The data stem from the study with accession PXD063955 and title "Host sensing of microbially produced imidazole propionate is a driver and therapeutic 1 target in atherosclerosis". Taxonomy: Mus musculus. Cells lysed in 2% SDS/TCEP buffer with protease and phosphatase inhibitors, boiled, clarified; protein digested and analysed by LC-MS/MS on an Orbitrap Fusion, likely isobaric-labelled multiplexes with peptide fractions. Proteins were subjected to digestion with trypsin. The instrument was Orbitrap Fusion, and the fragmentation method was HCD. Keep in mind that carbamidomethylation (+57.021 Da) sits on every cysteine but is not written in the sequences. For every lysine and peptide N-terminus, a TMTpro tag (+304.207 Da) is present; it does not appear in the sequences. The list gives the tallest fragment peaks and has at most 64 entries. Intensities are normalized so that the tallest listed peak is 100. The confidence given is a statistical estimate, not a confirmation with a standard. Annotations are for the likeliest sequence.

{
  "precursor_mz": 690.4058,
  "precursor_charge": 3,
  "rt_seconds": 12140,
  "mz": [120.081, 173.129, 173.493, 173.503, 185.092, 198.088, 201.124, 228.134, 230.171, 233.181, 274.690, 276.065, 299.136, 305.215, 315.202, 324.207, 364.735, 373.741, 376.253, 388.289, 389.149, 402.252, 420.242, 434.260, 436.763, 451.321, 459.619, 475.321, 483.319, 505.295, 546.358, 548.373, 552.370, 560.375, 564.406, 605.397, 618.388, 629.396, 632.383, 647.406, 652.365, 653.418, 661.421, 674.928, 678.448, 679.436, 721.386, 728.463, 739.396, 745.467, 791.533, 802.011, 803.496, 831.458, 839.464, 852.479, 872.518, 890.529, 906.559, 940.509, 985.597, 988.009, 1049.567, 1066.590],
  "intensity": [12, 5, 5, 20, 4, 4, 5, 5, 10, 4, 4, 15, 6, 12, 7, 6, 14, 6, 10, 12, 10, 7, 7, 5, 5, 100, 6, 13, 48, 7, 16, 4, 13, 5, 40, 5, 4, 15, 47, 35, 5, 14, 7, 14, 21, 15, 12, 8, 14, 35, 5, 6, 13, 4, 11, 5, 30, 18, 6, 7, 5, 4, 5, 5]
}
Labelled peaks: 173.129 is int. TV-CO | 201.124 is int. TV | 228.134 is int. LN | 276.065 is int. CD | 305.215 is tag ion | 376.253 is b1 | 389.149 is int. ICD | 451.321 is y1 | 475.321 is b2 | 546.358 is b3 | 564.406 is y2 | 629.396 is b4-H2O | 647.406 is b4 | 661.421 is y3-NH3 | 678.448 is y3 | 728.463 is b5-H2O | 791.533 is y4 | 803.496 is b6 | 872.518 is b7-H2O | 890.529 is b7 | 906.559 is y5 | 985.597 is b8-H2O | 1049.567 is y6-NH3 | 1066.590 is y6
Matches:
1. AVATVGSICDLNLK, very strong
Chemical formula: C78[13C]14H159N19[15N]4O27S
Backbone bonds with an ion: 12 of 13
Protein's organism: Mus musculus
Neutral mass: 2068.196 Da
Cleavage: one end was not made by the enzyme